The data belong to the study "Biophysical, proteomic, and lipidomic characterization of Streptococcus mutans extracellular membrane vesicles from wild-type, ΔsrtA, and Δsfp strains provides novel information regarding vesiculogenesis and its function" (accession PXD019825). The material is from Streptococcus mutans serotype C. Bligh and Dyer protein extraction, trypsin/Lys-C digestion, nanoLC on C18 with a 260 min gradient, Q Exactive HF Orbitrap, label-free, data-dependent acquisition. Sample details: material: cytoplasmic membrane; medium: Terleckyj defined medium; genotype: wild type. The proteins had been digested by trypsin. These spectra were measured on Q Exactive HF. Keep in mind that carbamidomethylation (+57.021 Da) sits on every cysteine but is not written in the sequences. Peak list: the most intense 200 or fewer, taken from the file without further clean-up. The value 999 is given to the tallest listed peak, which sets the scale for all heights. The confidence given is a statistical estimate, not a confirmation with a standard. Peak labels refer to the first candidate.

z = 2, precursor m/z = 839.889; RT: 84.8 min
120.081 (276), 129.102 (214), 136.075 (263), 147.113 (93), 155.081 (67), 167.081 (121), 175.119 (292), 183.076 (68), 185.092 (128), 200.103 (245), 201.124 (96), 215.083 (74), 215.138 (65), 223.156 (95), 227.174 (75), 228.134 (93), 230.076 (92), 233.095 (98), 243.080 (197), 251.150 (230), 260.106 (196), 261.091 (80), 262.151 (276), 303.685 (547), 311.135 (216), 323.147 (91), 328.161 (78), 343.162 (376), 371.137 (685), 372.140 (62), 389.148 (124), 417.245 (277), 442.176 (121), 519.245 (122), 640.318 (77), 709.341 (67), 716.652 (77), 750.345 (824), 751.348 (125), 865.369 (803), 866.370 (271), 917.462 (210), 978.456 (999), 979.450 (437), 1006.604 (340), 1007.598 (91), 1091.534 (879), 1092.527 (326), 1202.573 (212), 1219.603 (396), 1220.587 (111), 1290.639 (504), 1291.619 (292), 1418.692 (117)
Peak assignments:
y1 175.119
int. QA 200.103
int. LL 227.174
a2 233.095
b2-H2O 243.080
int. MQ 260.106
b2 261.091
int. QAQ 328.161
b3-H2O 371.137
b3-H2O 13C 372.140
b3 389.148
y3 417.245
b4-H2O 442.176
y6 750.345
y6 13C 751.348
y7 865.369
y7 13C 866.370
y8 978.456
y9 1091.534
y10-NH3 1202.573
y10 1219.603
y11 1290.639
y12 1418.692
Peptide call: EMQAQLLDSMDLER
Est. probability: 99%
PTMs: none
Monoisotopic mass: 1677.7702 Da
Matched intensity: 58%
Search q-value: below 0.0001
Organism: Streptococcus mutans
Precursor neutral mass: 1677.763 Da
Stretches of unproven order: E1-M2, S9-D11, L12-E13